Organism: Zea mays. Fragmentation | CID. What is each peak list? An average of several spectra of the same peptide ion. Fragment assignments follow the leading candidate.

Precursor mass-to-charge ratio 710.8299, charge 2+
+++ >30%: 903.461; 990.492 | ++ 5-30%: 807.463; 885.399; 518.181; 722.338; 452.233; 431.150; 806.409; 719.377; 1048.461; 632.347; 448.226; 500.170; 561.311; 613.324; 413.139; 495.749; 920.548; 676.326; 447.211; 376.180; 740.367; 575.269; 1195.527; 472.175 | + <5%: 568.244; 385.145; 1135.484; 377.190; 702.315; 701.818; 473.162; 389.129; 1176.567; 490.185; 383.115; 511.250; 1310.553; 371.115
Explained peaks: 377.190 (y3 +AMR) | 448.226 (y4 +A) | 561.311 (y5 +I) | 632.347 (y6 +A) | 719.377 (y7 +S) | 806.409 (y8 +S) | 903.461 (y9 +P) | 452.233 (y9++) | 990.492 (y10 +S) | 495.749 (y10++) | 1176.567 (y11 +W) | 431.150 (b3 +EDW) | 518.181 (b4 +S) | 413.139 (b3-H2O) | 500.170 (b4-H2O) | 490.185 (a4) | 701.818 (precursor-H2O++) | 702.315 (precursor-H2O++ 13C)
Best match: EDWSPSSAIAAMR
How sure: confident
Other contenders: none in contention
Modifications: none
Monoisotopic mass: 1419.6453 Da